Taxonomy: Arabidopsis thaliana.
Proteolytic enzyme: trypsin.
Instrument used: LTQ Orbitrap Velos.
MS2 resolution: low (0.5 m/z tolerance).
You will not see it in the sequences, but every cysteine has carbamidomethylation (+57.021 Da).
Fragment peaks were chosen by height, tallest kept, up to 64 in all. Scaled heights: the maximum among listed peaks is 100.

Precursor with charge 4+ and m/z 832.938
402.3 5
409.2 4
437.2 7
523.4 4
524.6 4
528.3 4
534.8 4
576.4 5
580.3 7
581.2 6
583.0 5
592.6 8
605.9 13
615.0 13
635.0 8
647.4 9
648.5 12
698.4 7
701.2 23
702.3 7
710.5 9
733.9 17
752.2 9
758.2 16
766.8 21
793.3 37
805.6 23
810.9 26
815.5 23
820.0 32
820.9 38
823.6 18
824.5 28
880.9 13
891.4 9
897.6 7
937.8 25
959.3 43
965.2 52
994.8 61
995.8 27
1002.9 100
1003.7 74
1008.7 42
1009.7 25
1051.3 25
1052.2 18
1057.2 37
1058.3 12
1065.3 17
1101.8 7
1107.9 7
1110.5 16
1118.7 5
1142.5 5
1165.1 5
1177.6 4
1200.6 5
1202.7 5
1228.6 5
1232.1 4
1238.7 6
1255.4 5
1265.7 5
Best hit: SIVHPS(+27.99)YNSNTLNNDIMLIKLKSAASLNSR [15%]; or SIVHPSYNS(+27.99)NTLNNDIMLIKLKSAASLNSR [15%]; or SIVHPSYNSNT(+27.99)LNNDIMLIKLKSAASLNSR [5%]; or another sequence or form [65%]
What each peak is for the leading candidate:
y5+: 576.4
y6+: 647.4
y8+: 805.6
y16++: 880.9
y17++: 937.8
y18++: 994.8
y19++: 1051.3
y20++: 1101.8
b4+: 437.2
b11+: 1228.6
b11++: 615.0
b10-NH3+: 1110.5
a4+: 409.2
y13++ or y19+++: 701.2
y14++ or y21-H2O+++: 766.8
b17++ or y26+++: 965.2